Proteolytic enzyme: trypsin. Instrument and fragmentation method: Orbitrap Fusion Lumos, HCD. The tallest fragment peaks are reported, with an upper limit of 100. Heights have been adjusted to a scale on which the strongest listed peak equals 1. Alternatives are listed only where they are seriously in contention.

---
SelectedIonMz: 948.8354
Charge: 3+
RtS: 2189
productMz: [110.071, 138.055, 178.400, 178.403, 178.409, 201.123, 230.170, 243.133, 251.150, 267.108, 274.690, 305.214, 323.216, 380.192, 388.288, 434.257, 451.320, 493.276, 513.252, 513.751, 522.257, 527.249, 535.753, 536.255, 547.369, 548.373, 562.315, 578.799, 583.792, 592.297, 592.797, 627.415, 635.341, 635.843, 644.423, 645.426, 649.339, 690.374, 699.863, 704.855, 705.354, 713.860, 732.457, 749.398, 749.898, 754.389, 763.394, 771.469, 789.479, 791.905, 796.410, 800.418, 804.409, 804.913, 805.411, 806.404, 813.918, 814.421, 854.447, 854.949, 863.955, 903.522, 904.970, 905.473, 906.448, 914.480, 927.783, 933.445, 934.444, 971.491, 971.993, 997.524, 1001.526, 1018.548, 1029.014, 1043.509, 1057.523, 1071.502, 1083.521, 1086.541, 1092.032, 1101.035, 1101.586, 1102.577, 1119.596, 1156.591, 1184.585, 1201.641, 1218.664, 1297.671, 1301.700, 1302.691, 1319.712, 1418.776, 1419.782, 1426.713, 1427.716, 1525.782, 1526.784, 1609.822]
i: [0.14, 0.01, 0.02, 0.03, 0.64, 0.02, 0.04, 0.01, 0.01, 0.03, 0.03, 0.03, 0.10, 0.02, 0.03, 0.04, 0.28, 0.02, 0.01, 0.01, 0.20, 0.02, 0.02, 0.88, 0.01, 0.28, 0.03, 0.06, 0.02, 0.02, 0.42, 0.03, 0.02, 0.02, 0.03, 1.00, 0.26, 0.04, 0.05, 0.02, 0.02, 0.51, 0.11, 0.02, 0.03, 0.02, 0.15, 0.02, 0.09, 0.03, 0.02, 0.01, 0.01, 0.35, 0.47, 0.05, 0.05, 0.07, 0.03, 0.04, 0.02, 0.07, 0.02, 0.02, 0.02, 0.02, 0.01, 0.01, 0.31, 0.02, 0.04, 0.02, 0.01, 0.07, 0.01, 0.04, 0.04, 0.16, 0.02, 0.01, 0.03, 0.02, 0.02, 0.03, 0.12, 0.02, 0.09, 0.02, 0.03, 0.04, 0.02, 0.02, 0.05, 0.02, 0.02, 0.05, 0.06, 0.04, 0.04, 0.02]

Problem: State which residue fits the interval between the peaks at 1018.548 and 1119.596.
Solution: With a residue mass of 101.048, threonine (T) matches the gap of 101.048.

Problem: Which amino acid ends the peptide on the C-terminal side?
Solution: Residue: lysine (K).

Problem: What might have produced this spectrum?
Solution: [TMTpro]-EQQDEHILEVTVTDNGSPPK[TMTpro]
Chance of being right: 99%

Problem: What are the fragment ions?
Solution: imm H at 110.071, int(VT) at 201.123, int(LE) at 243.133, int(HI) at 251.150, int(EH) at 267.108, y2 2+ at 274.690, tag ion at 305.214, y3 2+ at 323.216, int(EHI) at 380.192, b1 at 434.257, y1 at 451.320, int(EHIL) at 493.276, b6-H2O 2+ at 527.249, b6 2+ at 536.255, y2 at 548.373, b2 at 562.315, b7-H2O 2+ at 583.792, b7 2+ at 592.797, y3-H2O at 627.415, y3 at 645.426, b8 2+ at 649.339, b3 at 690.374, b9-H2O 2+ at 704.855, b9-NH3 2+ at 705.354, b9 2+ at 713.860, y4 at 732.457, b10-H2O 2+ at 754.389, b10 2+ at 763.394, y5-H2O at 771.469, y5 at 789.479, b11-H2O 2+ at 804.913, b11-H2O 2+ 13C at 805.411, b11 2+ at 813.918, b11 2+ 13C at 814.421, b12-H2O 2+ at 854.447, b12-H2O 2+ 13C at 854.949, y6 at 903.522, b13-H2O 2+ at 904.970, b13-H2O 2+ 13C at 905.473, a5 at 906.448, b5 at 934.444, b14 2+ at 971.491, b14 2+ 13C at 971.993, y7-NH3 at 1001.526, y7 at 1018.548, a6 at 1043.509, b6 at 1071.502, b17-NH3 2+ at 1092.032, y8-H2O at 1101.586, y8-NH3 at 1102.577, y8 at 1119.596, a7 at 1156.591, b7 at 1184.585, y9-NH3 at 1201.641, y9 at 1218.664, b8 at 1297.671, y10-H2O at 1301.700, y10-NH3 at 1302.691, y10 at 1319.712, y11 at 1418.776, y11 13C at 1419.782, b9 at 1426.713, b9 13C at 1427.716, b10 at 1525.782, b10 13C at 1526.784

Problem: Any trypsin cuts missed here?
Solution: Zero missed sites.

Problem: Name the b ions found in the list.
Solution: b1, b2, b3, b5, b6, b7, b8, b9, b10, b11 and b14.